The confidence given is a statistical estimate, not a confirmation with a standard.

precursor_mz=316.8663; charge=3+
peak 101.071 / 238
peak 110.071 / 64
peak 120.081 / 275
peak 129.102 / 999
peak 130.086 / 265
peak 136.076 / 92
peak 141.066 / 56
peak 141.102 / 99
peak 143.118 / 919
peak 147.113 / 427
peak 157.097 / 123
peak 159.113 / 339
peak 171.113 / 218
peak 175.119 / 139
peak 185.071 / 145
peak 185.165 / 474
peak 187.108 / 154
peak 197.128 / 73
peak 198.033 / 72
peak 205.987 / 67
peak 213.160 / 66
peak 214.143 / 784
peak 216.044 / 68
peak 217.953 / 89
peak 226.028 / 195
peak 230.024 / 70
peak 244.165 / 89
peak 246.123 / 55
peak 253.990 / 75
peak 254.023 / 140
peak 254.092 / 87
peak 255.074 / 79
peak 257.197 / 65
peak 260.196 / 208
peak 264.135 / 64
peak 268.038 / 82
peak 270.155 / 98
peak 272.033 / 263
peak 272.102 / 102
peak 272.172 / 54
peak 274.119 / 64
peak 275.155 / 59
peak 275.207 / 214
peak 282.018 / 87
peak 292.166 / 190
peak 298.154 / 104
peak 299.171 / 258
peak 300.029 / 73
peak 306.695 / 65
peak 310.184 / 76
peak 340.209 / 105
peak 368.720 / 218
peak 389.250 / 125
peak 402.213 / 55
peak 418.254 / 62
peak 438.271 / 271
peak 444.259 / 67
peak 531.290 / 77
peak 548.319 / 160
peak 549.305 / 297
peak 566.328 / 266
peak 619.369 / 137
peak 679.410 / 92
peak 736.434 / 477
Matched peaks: y1-H2O 129.102; y6 736.434; a2 185.165; y1 147.113; y4-NH3 549.305; y3 438.271; y4 566.328; y1-NH3 130.086; GLQ internal 299.171; Q immonium 101.071; y6++ 368.720; y2 275.207; y4-H2O 548.319; y5++ 340.209; Y immonium 136.076; y5 679.410; b2 213.160; y2-H2O 257.197; y7++ 418.254; y4-NH3++ 275.155
Top hit: IVGLQYKK - secure, 99%
Modified residues: none
Chemical formula: C45H77N11O11
Theoretical neutral mass: 947.5804 Da
Bond coverage: 7 of 7
Precursor neutral mass: 947.577 Da
Order not fixed by the main ion series: none

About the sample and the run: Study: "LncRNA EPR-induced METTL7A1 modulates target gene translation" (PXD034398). The sample is from Mus musculus. The enzyme used for digestion was trypsin. Mass spectrometer used: Q Exactive.